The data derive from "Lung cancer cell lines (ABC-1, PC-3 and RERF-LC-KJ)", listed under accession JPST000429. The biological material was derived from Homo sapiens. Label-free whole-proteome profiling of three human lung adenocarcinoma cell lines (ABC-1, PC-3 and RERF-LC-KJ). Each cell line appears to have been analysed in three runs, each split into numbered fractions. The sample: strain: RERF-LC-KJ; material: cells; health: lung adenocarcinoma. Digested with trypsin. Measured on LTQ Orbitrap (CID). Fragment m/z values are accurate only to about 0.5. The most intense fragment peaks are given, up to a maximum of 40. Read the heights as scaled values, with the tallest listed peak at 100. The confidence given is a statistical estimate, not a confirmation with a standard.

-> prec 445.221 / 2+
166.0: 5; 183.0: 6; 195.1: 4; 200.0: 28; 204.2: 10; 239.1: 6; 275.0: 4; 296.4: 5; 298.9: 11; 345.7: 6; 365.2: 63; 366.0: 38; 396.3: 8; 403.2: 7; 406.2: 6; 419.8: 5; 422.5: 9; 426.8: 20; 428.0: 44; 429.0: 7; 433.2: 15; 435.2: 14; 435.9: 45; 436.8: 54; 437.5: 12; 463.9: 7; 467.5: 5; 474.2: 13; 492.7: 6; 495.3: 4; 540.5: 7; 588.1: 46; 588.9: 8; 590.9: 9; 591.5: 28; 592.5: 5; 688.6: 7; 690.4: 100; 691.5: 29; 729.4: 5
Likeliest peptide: AQVEEEGK (confidence 85%)
Modifications: none; Chemical formula: C36H60N10O16; Calculated mass: 888.4189 Da; Explained intensity: 45%; Cleavages seen: 4 of 7; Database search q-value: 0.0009; Protein: Envoplakin (EVPL, Q92817); Location: 977-984; Taxon: Homo sapiens; Precursor neutral mass: 888.427 Da
Peaks accounted for:
183.0,b2-NH3
200.0,b2
204.2,y2
298.9,b3
345.7,y6++
428.0,b4
429.0,b4 M+1
435.9,parent-H2O++
591.5,y5
592.5,y5 M+1
690.4,y6
691.5,y6 M+1